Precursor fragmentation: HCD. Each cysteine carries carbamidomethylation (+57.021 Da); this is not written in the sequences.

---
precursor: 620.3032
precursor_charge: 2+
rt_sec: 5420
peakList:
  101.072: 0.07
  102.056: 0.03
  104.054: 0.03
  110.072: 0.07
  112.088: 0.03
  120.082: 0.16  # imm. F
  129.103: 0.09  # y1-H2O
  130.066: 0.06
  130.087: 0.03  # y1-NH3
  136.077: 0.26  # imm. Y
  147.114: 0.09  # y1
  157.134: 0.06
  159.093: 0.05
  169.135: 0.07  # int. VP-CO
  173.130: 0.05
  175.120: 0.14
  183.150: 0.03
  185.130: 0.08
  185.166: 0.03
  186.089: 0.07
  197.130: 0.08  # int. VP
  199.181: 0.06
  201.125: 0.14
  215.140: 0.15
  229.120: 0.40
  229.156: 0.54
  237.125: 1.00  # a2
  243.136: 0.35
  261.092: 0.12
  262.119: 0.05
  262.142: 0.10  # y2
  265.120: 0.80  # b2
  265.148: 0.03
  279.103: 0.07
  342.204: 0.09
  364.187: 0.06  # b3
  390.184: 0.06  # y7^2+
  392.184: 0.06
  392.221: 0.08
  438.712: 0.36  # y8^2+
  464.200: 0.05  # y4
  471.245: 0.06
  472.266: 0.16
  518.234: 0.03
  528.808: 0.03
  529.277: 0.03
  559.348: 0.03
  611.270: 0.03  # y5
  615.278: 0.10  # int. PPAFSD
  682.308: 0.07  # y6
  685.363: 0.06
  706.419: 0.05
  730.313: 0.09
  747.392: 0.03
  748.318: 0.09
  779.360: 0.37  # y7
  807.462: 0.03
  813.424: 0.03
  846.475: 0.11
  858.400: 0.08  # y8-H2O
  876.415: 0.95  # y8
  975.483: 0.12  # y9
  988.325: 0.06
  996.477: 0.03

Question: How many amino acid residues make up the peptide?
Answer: Residue count: 11.

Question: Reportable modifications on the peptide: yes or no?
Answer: None.

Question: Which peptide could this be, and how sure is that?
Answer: TYVPPAFSDDK (0.99)

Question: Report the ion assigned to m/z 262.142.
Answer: The ion y2 gives the peak at m/z 262.142; it corresponds to the last 2 residues (DK), charge 1+.

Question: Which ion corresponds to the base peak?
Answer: m/z 237.125, ion a2, the first 2 residues (TY), charge 1+, minus CO.